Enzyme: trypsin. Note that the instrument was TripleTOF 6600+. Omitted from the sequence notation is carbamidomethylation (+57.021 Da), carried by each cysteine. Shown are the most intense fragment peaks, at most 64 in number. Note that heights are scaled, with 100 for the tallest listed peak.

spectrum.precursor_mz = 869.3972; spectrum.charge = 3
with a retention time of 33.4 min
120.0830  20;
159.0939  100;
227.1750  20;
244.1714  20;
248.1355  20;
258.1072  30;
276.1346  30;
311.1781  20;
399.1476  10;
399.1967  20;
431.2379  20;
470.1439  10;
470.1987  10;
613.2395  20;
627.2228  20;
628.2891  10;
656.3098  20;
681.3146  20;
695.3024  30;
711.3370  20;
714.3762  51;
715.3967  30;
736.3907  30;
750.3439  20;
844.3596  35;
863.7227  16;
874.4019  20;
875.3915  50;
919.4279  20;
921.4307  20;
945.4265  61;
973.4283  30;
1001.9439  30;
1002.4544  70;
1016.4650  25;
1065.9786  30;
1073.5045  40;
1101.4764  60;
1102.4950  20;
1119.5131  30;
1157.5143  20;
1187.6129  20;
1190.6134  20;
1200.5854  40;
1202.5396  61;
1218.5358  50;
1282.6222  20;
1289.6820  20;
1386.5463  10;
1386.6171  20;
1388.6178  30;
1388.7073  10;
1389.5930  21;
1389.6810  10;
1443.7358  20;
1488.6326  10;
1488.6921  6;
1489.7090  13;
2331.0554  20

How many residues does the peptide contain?
21 amino acid residues.

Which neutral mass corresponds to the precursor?
Mass (neutral) 2605.170 Da, computed as (m/z − 1.00728) × 3.

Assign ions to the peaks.
714.38 (y5), 874.40 (y6 +C), 945.43 (y7 +A), 1016.47 (y8 +A), 1073.50 (y9 +G), 1202.54 (y10 +E), 1388.62 (y11 +W), 1001.94 (y16²⁺), 1065.98 (y17²⁺ +Q), 2331.06 (y19 +SL), 276.13 (b2 +QF), 1119.51 (b9), 1157.51 (y19-NH3²⁺), 973.43 (b8-NH3), 1101.48 (b9-H2O), 1386.62 (b11-H2O), 248.14 (a2), 863.72 (precursor-NH3³⁺), 258.11 (int QE), 120.08 (Imm-F), 159.09 (Imm-W), 1002.45 (y16²⁺ iso1)

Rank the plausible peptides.
QFSLQEEQEVWEGAACPFHWK (confidence 0.99)